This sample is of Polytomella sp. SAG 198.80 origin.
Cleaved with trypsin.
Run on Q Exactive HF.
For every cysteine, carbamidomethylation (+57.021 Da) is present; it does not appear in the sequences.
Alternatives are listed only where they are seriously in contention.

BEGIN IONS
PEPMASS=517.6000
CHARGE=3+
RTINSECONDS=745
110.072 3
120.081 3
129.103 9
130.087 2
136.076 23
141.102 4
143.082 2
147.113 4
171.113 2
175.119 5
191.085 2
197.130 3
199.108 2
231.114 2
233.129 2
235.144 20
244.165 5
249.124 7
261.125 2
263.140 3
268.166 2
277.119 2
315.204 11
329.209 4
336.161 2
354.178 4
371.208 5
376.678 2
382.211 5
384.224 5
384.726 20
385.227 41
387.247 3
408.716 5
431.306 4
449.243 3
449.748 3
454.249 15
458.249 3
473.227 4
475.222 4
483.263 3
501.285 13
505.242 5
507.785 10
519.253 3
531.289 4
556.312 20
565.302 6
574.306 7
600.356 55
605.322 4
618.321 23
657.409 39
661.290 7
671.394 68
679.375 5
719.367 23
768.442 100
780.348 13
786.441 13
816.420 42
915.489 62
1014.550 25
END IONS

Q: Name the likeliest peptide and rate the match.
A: EFYPVEEPEKKR
Match probability: 0.99

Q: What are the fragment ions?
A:
120.08  Imm-F
136.08  Imm-Y
175.12  y1
197.13  int(PV)
233.13  int(YP-CO)
249.12  a2
261.13  int(YP)
277.12  b2
329.21  y5++
371.21  y9+++
384.73  y6-H2O++
431.31  y3
449.24  y7-H2O++
449.75  y7-H2O++ isotope
458.25  y7++
507.79  y8++
556.31  y9++
657.41  y5
768.44  y6-H2O
786.44  y6
915.49  y7
1014.55  y8